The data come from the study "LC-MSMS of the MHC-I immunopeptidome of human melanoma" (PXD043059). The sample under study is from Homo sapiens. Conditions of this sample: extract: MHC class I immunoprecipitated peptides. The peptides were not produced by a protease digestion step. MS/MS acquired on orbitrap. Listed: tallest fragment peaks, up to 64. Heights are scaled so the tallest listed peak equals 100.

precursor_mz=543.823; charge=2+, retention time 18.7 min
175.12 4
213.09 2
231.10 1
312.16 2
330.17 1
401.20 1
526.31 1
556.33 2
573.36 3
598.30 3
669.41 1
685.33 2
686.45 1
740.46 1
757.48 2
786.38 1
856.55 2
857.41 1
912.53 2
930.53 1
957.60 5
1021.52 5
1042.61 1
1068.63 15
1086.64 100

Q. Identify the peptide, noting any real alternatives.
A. ETVAIGGKRR, probability 0.99

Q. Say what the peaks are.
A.
ion	m/z
y1	175.12
b2-18	213.09
b2	231.10
b3-18	312.16
b3	330.17
b4	401.20
y5-17	556.33
y5	573.36
y6-17	669.41
y6	686.45
y7-17	740.46
y7	757.48
y8	856.55
b9	912.53
y9	957.60
parent	1086.64

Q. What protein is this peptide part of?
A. TATA box-binding protein-associated factor RNA polymerase I subunit A (TAF1A, Q15573), residues 38 to 47.

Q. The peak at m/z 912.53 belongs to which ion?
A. That's b9 at m/z 912.53, in other words the first 9 residues (ETVAIGGKR), charge 1+.